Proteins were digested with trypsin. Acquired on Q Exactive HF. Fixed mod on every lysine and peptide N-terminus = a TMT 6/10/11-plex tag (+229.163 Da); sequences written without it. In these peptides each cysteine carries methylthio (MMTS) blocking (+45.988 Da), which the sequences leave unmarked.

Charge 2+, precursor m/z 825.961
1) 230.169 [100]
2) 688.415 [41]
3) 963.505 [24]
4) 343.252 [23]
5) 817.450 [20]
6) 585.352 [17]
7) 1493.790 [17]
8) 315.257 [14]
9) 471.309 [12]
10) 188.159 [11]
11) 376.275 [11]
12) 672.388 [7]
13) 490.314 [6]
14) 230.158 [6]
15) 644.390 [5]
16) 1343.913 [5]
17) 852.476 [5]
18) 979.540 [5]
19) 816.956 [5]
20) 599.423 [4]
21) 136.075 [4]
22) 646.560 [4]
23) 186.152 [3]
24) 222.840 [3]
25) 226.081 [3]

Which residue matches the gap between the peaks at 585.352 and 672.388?
The gap amounts to 87.036; the matching residue is serine (S) at residue mass 87.032.

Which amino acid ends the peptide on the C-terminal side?
Lysine [K].

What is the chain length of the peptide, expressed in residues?
Number of residues: 10.

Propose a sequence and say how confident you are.
LQNSYQPTNK
How sure: near certain

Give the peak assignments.
230.169 → whole tag
688.415 → y_4
963.505 → b_6
343.252 → b_1
817.450 → prec-NH3 2+
585.352 → b_3
315.257 → a_1
471.309 → b_2
376.275 → y_1
672.388 → b_4
490.314 → y_2
644.390 → a_4
979.540 → y_6
816.956 → prec-H2O 2+
136.075 → immonium Y

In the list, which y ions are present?
y1, y2, y4 and y6.

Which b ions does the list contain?
b1, b2, b3, b4 and b6.